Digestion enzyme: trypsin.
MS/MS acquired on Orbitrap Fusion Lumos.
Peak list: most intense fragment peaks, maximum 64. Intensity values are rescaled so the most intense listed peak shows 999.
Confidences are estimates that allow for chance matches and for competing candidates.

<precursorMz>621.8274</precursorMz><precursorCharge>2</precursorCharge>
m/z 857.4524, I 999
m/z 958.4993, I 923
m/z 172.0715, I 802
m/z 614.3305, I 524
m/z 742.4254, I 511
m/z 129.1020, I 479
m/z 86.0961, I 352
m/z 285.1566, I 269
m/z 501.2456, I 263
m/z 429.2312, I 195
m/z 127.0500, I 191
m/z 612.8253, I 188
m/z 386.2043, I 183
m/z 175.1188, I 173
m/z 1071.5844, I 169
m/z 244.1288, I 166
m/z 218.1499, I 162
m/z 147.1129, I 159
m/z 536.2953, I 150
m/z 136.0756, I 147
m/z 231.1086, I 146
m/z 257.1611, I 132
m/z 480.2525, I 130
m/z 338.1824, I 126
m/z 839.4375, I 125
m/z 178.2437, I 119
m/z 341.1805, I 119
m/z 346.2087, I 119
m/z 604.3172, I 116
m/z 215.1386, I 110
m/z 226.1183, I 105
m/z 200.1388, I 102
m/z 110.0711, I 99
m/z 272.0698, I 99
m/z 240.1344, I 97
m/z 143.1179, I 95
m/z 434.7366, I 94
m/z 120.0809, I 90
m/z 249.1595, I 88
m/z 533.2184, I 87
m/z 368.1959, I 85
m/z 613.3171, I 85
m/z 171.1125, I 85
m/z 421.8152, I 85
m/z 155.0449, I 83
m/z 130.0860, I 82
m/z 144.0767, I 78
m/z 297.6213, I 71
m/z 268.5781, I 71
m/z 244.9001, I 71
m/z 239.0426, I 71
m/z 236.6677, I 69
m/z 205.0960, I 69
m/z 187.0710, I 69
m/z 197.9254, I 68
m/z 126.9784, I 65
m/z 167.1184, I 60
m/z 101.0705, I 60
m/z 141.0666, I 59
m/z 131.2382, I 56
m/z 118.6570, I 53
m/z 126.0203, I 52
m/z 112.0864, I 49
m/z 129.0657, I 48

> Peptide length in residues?
It contains 10 residues.

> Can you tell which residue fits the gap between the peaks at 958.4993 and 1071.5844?
The observed gap, 113.0851, agrees with the residue mass of leucine or isoleucine (L/I), 113.0841.

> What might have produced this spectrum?
* GNLTDKLYYR | 0.99

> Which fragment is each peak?
y1+ 175.12
y2+ 338.18
y3+ 501.25
y4+ 614.33
y5+ 742.43
y6+ 857.45
y6++ 429.23
y7+ 958.50
y8+ 1071.58
y8++ 536.30
b2+ 172.07
b3+ 285.16
b4+ 386.20
y6-H2O+ 839.44
b2-NH3+ 155.04
b4-H2O+ 368.20
a2+ 144.08
a3+ 257.16
prec-H2O++ 612.83
prec-NH3++ 613.32
LT internal 215.14
DK internal 244.13
imm L/I 86.10
imm R-NH3 112.09
imm Y 136.08

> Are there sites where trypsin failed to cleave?
Yes; the enzyme missed 1, after K6.

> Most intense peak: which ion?
The peak at m/z 857.4524 is assigned to y6+, which represents the last 6 residues (DKLYYR), charge 1+.